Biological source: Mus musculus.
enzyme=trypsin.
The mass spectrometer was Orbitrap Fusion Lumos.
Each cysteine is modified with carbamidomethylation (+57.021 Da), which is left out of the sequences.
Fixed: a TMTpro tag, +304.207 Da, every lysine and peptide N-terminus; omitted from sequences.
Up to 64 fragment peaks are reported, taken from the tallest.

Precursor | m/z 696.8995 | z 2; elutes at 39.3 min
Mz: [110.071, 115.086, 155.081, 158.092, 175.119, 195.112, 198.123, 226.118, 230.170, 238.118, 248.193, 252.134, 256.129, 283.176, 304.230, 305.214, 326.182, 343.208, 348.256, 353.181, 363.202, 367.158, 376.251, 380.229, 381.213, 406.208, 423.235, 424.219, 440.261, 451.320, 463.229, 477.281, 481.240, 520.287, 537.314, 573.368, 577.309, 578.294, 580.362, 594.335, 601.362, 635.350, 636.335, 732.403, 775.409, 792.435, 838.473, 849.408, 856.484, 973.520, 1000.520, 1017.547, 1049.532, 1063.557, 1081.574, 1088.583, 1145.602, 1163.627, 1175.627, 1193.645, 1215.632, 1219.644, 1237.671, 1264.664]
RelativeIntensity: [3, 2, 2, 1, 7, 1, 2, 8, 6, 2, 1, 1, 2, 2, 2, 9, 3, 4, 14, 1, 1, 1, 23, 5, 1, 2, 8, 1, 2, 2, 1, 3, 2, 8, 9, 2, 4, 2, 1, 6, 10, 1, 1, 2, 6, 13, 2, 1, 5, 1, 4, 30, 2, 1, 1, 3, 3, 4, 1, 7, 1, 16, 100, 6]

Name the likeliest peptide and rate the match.
APQPTGPPPAR
Confidence in the match: 0.99

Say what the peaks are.
y10 1017.547, b1 376.251, a1 348.256, y8 792.435, b3 601.362, whole tag 305.214, y5 537.314, y5-17 520.287, y4-17 423.235, internal PQ 226.118, y1 175.119, y8-17 775.409, y6 594.335, b6 856.484, y6-17 577.309, y10-17 1000.520, y3 343.208, y3-17 326.182, b6-18 838.473, y4 440.261, internal PTG-18 238.118, a3 573.368, internal PQPTG 481.240, internal GP 155.081, internal PQ-28 198.123, internal PQPTGP 578.294, internal PTG 256.129, internal PTGP 353.181, y1-17 158.092, internal PPPA 363.202, internal GPP 252.134, internal PP 195.112, internal PQPT 424.219